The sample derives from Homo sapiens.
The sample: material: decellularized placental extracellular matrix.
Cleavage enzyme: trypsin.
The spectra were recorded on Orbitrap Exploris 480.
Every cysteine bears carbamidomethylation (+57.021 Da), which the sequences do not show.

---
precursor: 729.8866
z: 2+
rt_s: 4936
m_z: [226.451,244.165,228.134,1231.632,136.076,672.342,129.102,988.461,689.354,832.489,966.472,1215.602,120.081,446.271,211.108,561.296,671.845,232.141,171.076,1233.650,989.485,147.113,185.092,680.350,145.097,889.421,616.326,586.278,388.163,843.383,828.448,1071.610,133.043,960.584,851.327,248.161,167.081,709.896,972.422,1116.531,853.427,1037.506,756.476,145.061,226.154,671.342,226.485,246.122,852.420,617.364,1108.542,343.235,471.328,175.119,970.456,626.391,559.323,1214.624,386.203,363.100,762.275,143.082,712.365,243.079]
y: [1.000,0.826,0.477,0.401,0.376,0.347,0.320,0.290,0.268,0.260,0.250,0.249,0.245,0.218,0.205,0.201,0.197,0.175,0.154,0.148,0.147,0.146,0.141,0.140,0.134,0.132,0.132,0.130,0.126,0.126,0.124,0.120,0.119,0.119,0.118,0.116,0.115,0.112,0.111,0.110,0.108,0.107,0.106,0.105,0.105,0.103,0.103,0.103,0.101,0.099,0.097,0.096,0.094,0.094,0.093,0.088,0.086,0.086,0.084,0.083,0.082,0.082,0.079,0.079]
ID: VQCSDLGLDKVPK (0.99)
PTMs: only the fixed ones
Molecular formula: C62H107N17O21S
Mass error: +2.6 ppm
Peak annotations:
| m/z | ion |
|---|---|
| 147.113 | y1 |
| 244.165 | y2 |
| 343.235 | y3 |
| 471.328 | y4 |
| 1071.610 | y10 |
| 1231.632 | y11 |
| 616.326 | y11^2+ |
| 680.350 | y12^2+ |
| 228.134 | b2 |
| 388.163 | b3 |
| 1116.531 | b10 |
| 1215.602 | b11 |
| 129.102 | y1-H2O |
| 226.154 | y2-H2O |
| 1214.624 | y11-NH3 |
| 671.342 | y12-H2O^2+ |
| 671.845 | y12-NH3^2+ |
| 211.108 | b2-NH3 |
| 363.100 | CSD internal |
| 133.043 | imm. C(cam) |